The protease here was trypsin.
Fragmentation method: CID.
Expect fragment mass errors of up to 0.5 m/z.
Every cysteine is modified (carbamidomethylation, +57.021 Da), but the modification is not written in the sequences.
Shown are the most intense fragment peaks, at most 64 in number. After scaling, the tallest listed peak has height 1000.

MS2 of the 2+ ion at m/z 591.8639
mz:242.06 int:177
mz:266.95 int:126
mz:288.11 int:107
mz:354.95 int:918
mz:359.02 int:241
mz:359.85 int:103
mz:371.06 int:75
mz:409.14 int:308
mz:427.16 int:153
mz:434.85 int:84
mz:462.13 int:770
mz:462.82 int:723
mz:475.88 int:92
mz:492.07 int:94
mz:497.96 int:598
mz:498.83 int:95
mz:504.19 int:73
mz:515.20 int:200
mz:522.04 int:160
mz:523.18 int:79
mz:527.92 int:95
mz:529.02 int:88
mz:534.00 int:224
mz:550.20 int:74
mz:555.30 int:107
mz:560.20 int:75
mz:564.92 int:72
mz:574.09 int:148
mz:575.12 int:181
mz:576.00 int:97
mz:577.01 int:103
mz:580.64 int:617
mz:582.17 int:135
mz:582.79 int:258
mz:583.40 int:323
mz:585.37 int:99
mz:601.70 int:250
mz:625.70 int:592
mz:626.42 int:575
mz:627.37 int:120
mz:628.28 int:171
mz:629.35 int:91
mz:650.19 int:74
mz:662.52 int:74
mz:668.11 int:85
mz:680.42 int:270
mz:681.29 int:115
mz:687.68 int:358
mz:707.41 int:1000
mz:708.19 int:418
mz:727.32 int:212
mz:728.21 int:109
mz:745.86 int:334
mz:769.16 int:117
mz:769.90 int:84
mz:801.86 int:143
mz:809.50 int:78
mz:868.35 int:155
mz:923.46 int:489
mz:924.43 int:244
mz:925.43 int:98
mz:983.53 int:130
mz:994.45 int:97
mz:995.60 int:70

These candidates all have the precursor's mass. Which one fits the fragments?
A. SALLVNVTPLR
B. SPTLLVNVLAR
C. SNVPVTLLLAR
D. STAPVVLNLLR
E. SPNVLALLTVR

Answer: D

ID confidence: almost certain, 99%
Marked peaks: {"242.06": "b3-H2O+", "288.11": "y2+", "462.13": "y8++", "497.96": "y9++", "515.20": "y4+", "555.30": "b6+", "582.79": "precursor-H2O++", "628.28": "y5+", "629.35": "y5+ isotope", "650.19": "b7-H2O+", "668.11": "b7+", "727.32": "y6+", "728.21": "y6+ isotope", "809.50": "y7-NH3+", "923.46": "y8+", "924.43": "y8+ isotope", "994.45": "y9+", "995.60": "y9+ isotope"}